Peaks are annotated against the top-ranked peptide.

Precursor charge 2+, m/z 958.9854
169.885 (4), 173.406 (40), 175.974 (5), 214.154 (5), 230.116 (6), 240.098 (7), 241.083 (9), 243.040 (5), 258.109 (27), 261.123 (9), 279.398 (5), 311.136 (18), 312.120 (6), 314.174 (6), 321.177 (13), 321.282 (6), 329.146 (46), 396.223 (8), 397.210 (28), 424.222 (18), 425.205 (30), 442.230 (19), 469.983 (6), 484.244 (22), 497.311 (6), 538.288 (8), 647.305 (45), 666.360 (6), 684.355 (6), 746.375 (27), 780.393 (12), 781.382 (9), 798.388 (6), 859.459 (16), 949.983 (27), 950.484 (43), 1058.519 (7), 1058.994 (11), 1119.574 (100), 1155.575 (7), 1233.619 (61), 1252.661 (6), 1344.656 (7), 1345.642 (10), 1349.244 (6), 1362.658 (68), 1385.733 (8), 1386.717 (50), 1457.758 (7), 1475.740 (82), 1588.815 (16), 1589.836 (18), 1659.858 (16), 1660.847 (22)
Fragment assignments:
321.18 → y3+ +SSK
484.24 → y4+ +Y
647.31 → y5+ +Y
746.38 → y6+ +V
859.46 → y7+ +I
1119.57 → y9+ +PY
1233.62 → y10+ +N
1362.66 → y11+ +E
1475.74 → y12+ +L
1588.82 → y13+ +I
1659.86 → y14+ +A
258.11 → b2+ +QE
329.15 → b3+ +A
442.23 → b4+ +I
684.36 → b6+ +LE
1058.52 → b9+ +NPY
1344.66 → y11-H2O+
1345.64 → y11-NH3+
240.10 → b2-H2O+
241.08 → b2-NH3+
311.14 → b3-H2O+
312.12 → b3-NH3+
424.22 → b4-H2O+
425.21 → b4-NH3+
538.29 → b5-NH3+
780.39 → b7-H2O+
781.38 → b7-NH3+
1252.66 → b11-H2O+
230.12 → a2+
949.98 → precursor-H2O++
950.48 → precursor-NH3++
261.12 → internal-PY
314.17 → internal-EAI
1660.85 → y14+ iso1
Match: QEAILENPYIVYYSSK (confidence 0.99)
Modified residues: none
Monoisotopic mass: 1915.9567 Da
Precursor mass error: -0.3 ppm
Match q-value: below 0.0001
Protein match: Chaperonin GroEL (groEL2, A0A0D8FX83)
Taxon: Ferrimicrobium acidiphilum
Observed mass: 1915.956 Da

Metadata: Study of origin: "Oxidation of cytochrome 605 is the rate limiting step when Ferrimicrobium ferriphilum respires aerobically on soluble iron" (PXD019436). The sample was obtained from Ferrimicrobium acidiphilum DSM 19497. Sample details: strain: DSM 19497; material: cells. The digest was prepared with trypsin. Instrument: Orbitrap Fusion; fragmentation: HCD.